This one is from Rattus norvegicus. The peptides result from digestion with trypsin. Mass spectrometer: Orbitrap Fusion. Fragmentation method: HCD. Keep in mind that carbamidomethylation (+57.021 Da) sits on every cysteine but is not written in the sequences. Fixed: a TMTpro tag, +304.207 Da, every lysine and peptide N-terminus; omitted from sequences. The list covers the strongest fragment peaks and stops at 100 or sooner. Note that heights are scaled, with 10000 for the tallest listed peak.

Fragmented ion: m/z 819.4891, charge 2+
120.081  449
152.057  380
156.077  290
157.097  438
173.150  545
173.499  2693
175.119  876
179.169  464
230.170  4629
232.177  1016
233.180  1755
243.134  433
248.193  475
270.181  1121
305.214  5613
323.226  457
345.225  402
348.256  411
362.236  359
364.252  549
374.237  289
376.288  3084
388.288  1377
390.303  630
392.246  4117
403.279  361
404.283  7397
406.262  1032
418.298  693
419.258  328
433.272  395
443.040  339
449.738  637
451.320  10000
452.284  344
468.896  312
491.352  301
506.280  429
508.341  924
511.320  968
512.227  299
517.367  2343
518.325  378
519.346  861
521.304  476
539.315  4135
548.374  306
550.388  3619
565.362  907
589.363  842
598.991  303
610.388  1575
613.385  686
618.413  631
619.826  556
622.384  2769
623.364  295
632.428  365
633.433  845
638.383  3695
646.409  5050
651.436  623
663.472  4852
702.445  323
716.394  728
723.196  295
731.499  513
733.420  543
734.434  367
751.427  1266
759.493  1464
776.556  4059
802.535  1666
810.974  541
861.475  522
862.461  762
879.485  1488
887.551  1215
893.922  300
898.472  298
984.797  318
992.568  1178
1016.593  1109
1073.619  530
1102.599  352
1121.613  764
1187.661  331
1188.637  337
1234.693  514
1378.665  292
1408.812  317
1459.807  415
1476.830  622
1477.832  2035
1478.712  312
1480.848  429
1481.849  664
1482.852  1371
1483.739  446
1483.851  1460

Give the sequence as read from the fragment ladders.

From precursor m/z 819.4891 and charge 2+, the neutral mass comes to 1636.964 Da.

y ladder, starting at 19.018 for water plus a proton, read from the C-terminus:
y1 451.320: +432.302 = K(+304.21)
y2 565.362: +114.042 = N
y3 622.384: +57.022 = G
y4 751.427: +129.043 = E
y5 879.485: +128.058 = Q
y6 992.568: +113.083 = L/I
y7 1121.613: +129.045 = E
y8 1234.693: +113.080 = L/I
From the last y ion to the whole peptide (MH+): 403.28 = V with the terminal +304.21

Start at 1.007 (a proton) and follow the b series from the N-terminus:
b1 404.283: +403.276 = V with the terminal +304.21
b2 517.367: +113.084 = L/I
b3 646.409: +129.042 = E
b4 759.493: +113.084 = L/I
b5 887.551: +128.058 = Q
b6 1016.593: +129.042 = E
b7 1073.619: +57.026 = G
b8 1187.661: +114.042 = N
Interval from the last b ion to the full peptide (MH+ less H2O): 432.30 = K(+304.21)

matched_peptide = VIEIQEGNK; calculated_mass = 1636.965 Da. The steps do not tell L from I, so the letters chosen there are not shown by the ladders.

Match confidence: 99%
Assignments:
305.214 → tag ion
376.288 → a1
404.283 → b1
451.320 → y1
517.367 → b2
565.362 → y2
618.413 → a3
622.384 → y3
646.409 → b3
731.499 → a4
733.420 → y4-H2O
751.427 → y4
759.493 → b4
810.974 → precursor-NH3++
861.475 → y5-H2O
862.461 → y5-NH3
879.485 → y5
887.551 → b5
992.568 → y6
1016.593 → b6
1073.619 → b7
1121.613 → y7
1187.661 → b8
1234.693 → y8